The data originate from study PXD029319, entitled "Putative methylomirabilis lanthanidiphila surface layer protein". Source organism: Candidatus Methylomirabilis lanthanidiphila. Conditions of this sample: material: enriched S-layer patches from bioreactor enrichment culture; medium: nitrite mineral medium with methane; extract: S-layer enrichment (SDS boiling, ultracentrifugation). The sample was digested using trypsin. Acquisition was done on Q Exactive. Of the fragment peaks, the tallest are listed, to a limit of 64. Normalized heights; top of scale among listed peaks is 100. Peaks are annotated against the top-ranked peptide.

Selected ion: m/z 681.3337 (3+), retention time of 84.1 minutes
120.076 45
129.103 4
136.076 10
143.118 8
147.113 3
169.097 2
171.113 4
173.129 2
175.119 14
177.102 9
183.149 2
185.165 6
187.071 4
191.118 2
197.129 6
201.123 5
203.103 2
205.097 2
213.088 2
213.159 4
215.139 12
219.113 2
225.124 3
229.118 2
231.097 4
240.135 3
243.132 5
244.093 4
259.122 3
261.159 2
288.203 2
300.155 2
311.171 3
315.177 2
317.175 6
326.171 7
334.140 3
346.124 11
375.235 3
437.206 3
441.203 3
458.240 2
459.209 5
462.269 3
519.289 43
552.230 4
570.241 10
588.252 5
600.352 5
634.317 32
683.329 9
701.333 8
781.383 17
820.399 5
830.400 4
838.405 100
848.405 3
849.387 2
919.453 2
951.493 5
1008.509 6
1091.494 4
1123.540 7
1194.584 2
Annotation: 143.118 = GI-CO internal; 171.113 = GI internal; 173.129 = SI-CO internal; 175.119 = y(1); 177.102 = GF-CO internal; 187.071 = AD internal; 191.118 = FA-CO internal; 201.123 = SI internal; 203.103 = TE-CO internal; 205.097 = GF internal; 213.088 = TE-H2O internal; 215.139 = a(2); 219.113 = FA internal; 225.124 = b(2)-H2O; 229.118 = DL internal; 231.097 = TE internal; 243.132 = b(2); 244.093 = ADG internal; 261.159 = LF internal; 288.203 = y(2); 326.171 = b(3)-H2O; 334.140 = FAD internal; 346.124 = TED internal; 375.235 = y(3); 459.209 = LTED internal; 462.269 = y(4); 519.289 = y(5); 570.241 = b(5)-H2O; 588.252 = b(5); 634.317 = y(6); 683.329 = b(6)-H2O; 701.333 = b(6); 781.383 = y(7); 820.399 = y(8)-H2O; 830.400 = b(7)-H2O; 838.405 = y(8); 848.405 = b(7); 919.453 = b(8); 951.493 = y(9); 1008.509 = y(10); 1091.494 = b(10); 1123.540 = y(11); 1194.584 = y(12)
Peptide call: ELTEDLFADGIGFDGSSIR (secure)
Modifications: none
Chemical formula: C89H136N22O33
Theoretical neutral mass: 2040.9640 Da
Explained intensity: 76%
Source protein: Glutamine synthetase (glnA, A0A564ZKI3)
Residues: 38-56
Taxon: Candidatus Methylomirabilis
Precursor neutral mass: 2040.979 Da